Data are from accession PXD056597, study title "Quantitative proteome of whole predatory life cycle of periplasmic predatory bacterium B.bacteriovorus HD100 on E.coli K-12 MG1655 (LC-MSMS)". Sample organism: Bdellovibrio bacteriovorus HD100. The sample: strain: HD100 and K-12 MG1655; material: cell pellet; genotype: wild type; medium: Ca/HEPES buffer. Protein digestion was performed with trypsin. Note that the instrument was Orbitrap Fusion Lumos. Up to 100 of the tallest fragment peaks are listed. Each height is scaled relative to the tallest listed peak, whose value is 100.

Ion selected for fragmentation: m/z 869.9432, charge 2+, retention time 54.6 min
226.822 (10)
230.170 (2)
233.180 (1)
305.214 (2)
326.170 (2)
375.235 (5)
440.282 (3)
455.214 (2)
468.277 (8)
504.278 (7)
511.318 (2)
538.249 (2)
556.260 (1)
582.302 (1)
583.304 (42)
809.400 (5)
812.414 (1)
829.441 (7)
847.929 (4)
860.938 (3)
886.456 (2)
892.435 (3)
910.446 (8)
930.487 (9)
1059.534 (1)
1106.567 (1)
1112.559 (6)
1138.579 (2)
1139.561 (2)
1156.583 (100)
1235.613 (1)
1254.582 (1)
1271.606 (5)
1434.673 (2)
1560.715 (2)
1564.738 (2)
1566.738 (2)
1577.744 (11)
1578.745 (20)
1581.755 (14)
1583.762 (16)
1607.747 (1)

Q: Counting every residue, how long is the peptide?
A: Number of residues: 12.

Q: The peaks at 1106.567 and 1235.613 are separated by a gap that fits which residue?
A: For a gap of 129.046, the match is glutamate (E), with residue mass 129.043.

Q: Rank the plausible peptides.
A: (tmtpro)-YDPETPVEETVR (confidence 99%)

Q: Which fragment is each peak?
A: 375.235 is y3+, 504.278 is y4+, 829.441 is y7+, 930.487 is y8+, 1059.534 is y9+, 1156.583 is y10+, 1271.606 is y11+, 468.277 is b1+, 583.304 is b2+, 809.400 is b4+, 910.446 is b5+, 1106.567 is b7+, 1235.613 is b8+, 812.414 is y7-NH3+, 1138.579 is y10-H2O+, 1139.561 is y10-NH3+, 1254.582 is y11-NH3+, 892.435 is b5-H2O+, 440.282 is a1+, 860.938 is precursor-H2O++, 326.170 is PVE internal, 455.214 is PVEE internal, 556.260 is PVEET internal, 305.214 is tag ion

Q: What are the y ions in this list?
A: y3, y4, y7, y8, y9, y10 and y11.